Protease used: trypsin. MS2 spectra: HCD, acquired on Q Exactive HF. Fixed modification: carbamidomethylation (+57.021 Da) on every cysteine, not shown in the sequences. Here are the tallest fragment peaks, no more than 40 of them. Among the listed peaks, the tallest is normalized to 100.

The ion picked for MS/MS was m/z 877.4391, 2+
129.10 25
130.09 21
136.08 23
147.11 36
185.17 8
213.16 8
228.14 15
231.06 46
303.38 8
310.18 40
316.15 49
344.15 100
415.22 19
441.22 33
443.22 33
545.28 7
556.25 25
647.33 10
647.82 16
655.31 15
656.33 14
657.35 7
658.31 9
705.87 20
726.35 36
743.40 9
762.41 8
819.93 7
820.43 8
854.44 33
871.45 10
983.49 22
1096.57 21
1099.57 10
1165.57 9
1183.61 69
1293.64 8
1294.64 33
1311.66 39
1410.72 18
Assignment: N(deam)DIVQSLEKAVDMYK
Probability correct: 98%
Next best: none
Molecular formula: C76H124N18O27S; Monoisotopic mass: 1752.8604 Da; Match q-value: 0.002
Assignments: y1-H2O at 129.10, y1-NH3 at 130.09, imm Y at 136.08, y1 at 147.11, internal IV-CO at 185.17, internal IV at 213.16, internal VQ at 228.14, b2 at 231.06, y2 at 310.18, a3 at 316.15, b3 at 344.15, a4 at 415.22, y3 at 441.22, b4 at 443.22, y4 at 556.25, y11-H2O++ at 647.33, y11-NH3++ at 647.82, y5 at 655.31, y11++ at 656.33, b6 at 658.31, y12++ at 705.87, y6 at 726.35, y13++ at 762.41, y14++ at 819.93, y14++ M+1 at 820.43, y7 at 854.44, y8 at 983.49, y9 at 1096.57, b10 at 1099.57, y10 at 1183.61, y11-H2O at 1293.64, y11-NH3 at 1294.64, y11 at 1311.66, y12 at 1410.72